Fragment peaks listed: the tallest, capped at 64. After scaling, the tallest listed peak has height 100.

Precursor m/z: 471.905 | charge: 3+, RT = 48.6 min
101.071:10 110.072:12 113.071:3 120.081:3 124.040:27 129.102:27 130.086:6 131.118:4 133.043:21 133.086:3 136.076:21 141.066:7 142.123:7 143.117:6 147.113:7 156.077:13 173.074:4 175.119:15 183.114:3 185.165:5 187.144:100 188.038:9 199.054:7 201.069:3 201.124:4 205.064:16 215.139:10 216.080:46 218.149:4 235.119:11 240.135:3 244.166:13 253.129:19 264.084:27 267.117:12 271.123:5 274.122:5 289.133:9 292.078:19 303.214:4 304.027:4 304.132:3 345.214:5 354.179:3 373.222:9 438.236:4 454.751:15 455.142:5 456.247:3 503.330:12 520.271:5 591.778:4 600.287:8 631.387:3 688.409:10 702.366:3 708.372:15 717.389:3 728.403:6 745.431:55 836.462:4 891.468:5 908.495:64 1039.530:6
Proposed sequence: TIC[Carbamidomethyl]MYGGQSIKR
How sure: 0.99
Alternative assignments: none
Theoretical neutral mass: 1412.6904 Da
Explained intensity: 57%
Backbone bonds with an ion: 9 of 11
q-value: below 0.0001
Protein match: ATP-dependent RNA helicase (deaD, A0AAI8QGY4)
Neutral mass: 1412.693 Da
Assigned peaks:
| m/z | ion |
|---|---|
| 101.071 | Imm-Q |
| 133.043 | Imm-C(cam) |
| 136.076 | Imm-Y |
| 175.119 | y1 |
| 183.114 | internal SI-H2O |
| 187.144 | a2 |
| 201.124 | internal SI |
| 215.139 | b2 |
| 264.084 | internal C[Carbamidomethyl]M-CO |
| 274.122 | internal IC[Carbamidomethyl] |
| 292.078 | internal C[Carbamidomethyl]M |
| 303.214 | y2 |
| 373.222 | y7^2 |
| 454.751 | y8^2 |
| 455.142 | internal C[Carbamidomethyl]MY |
| 503.330 | y4 |
| 520.271 | y9^2 |
| 591.778 | y10-NH3^2 |
| 600.287 | y10^2 |
| 631.387 | y5 |
| 688.409 | y6 |
| 728.403 | y7-NH3 |
| 745.431 | y7 |
| 891.468 | y8-NH3 |
| 908.495 | y8 |
| 1039.530 | y9 |

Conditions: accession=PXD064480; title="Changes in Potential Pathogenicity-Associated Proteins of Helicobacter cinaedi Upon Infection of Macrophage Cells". The sample was sourced from Helicobacter cinaedi CCUG 18818 = ATCC BAA-847. Sample conditions: strain: ATCC BAA-847. The proteins were cleaved with trypsin. Run on Q Exactive HF.